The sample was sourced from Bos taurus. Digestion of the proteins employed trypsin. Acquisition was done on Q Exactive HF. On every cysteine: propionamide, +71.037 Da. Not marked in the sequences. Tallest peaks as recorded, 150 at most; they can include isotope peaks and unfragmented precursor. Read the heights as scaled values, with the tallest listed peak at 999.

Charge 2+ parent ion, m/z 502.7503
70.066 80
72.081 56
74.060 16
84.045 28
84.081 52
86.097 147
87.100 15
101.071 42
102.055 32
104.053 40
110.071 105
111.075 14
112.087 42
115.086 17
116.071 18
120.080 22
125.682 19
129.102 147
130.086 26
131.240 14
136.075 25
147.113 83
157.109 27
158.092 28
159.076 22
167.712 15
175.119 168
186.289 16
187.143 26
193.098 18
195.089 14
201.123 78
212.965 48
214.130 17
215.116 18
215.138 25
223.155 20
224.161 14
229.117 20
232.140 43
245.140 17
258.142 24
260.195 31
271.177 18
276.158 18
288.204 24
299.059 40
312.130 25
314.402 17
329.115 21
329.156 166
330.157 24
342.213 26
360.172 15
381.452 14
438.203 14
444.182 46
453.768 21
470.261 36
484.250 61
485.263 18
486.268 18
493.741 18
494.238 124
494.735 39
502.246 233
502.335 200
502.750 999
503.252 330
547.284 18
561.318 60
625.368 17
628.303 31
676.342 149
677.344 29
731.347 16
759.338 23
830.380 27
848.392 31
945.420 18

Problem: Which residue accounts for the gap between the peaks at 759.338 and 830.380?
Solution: Between the peaks lies a gap of 71.042, matching alanine (A), for which the residue mass is 71.037.

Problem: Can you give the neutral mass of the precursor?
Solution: Subtract 1.00728 from the m/z and multiply the result by 2: 1003.486 Da.

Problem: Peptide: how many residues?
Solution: Residue count: 9.

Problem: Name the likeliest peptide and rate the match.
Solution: RGN(deam)DAIMAR (prob. 0.99)

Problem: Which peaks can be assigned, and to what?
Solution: 86.097 imm. L/I, 87.100 imm. L/I isotope, 104.053 imm. M, 112.087 imm. R-NH3, 157.109 y1-H2O, 158.092 y1-NH3, 175.119 y1, 214.130 b2, 312.130 b3-NH3, 329.156 b3, 330.157 b3 isotope, 360.172 y3-NH3, 444.182 b4, 493.741 p-H2O++, 494.238 p-NH3++, 494.735 p-NH3++ isotope, 502.750 p++, 503.252 p++ isotope, 561.318 y5, 628.303 b6, 676.342 y6, 677.344 y6 isotope, 731.347 a7, 759.338 b7, 830.380 b8, 848.392 y8

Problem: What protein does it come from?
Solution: Cytoplasmic aconitate hydratase (ACO1, Q0VCU1), residues 713 to 721.

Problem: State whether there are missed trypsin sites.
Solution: Cleavage did not occur after R1; the total is 1.